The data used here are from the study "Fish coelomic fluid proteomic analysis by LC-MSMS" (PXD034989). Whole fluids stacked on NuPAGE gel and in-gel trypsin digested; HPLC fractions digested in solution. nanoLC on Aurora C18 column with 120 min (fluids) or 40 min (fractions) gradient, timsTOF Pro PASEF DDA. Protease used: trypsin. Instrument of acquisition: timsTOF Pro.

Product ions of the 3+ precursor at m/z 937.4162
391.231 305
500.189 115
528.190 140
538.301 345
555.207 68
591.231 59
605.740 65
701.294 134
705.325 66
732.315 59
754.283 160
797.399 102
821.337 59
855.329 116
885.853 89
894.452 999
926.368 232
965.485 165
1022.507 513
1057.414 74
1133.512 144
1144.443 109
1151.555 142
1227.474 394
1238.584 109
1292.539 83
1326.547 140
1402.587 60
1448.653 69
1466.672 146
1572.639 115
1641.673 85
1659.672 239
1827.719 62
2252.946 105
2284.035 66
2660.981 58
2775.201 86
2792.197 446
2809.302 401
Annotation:
m/z 391.231: y3
m/z 538.301: y4
m/z 797.399: y6
m/z 894.452: y7
m/z 965.485: y8
m/z 1022.507: y9
m/z 1151.555: y10
m/z 1238.584: y11
m/z 705.325: y13(2+)
m/z 1466.672: y14
m/z 528.190: b4
m/z 754.283: b6
m/z 855.329: b7
m/z 926.368: b8
m/z 1057.414: b9
m/z 1144.443: b10
m/z 1572.639: b15
m/z 1659.672: b16
m/z 1448.653: y14-H2O
m/z 1133.512: y22-NH3(2+)
m/z 1227.474: b11-H2O
m/z 1326.547: b12-H2O
m/z 1641.673: b16-H2O
m/z 1827.719: b18-H2O
Match: YGFC[Carbamidomethyl]PETAMSTVGGNSEGAPC[Carbamidomethyl]VFPFK 0.99
Formula: C124H180N30O39S3
Monoisotopic mass: 2809.2186 Da
Precursor error: +2.9 ppm
Bonds covered: 16 of 25
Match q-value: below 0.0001
Order not shown by the fragments: Y1-C4, P5-E6, T11-V12, G14-N15, C21-V22, P24-K26